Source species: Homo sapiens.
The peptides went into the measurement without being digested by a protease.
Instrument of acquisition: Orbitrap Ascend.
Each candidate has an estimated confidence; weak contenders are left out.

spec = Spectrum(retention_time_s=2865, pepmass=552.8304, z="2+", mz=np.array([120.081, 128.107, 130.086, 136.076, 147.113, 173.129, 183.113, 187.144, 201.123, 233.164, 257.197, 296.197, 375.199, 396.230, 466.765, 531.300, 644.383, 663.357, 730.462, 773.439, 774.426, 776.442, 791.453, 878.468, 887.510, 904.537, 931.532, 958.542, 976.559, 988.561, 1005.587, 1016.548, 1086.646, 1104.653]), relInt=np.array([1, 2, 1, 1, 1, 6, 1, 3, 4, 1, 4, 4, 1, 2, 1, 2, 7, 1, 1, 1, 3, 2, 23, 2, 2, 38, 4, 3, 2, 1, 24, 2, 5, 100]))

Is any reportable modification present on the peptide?
None to report.

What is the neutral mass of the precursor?
With 1.00728 as the proton mass, (m/z − 1.00728) × 2 = 1103.646 Da.

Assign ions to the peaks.
- 147.113: y1
- 375.199: y4
- 531.300: y5
- 644.383: y6
- 791.453: y7
- 396.230: y7++
- 904.537: y8
- 1005.587: y9
- 201.123: b2
- 730.462: b6
- 958.542: b9
- 130.086: y1-NH3
- 774.426: y7-NH3
- 887.510: y8-NH3
- 988.561: y9-NH3
- 183.113: b2-H2O
- 296.197: b3-H2O
- 173.129: a2
- 1104.653: precursor
- 120.081: imm. F

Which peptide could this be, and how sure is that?
VTIFIRGGNK, 0.99

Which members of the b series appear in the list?
b2, b6 and b9.

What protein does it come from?
T-complex protein 1 subunit epsilon (CCT5, P48643), residues 383 to 392.

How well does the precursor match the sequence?
Referenced to the computed m/z of 552.8298, the error is +1.0 ppm.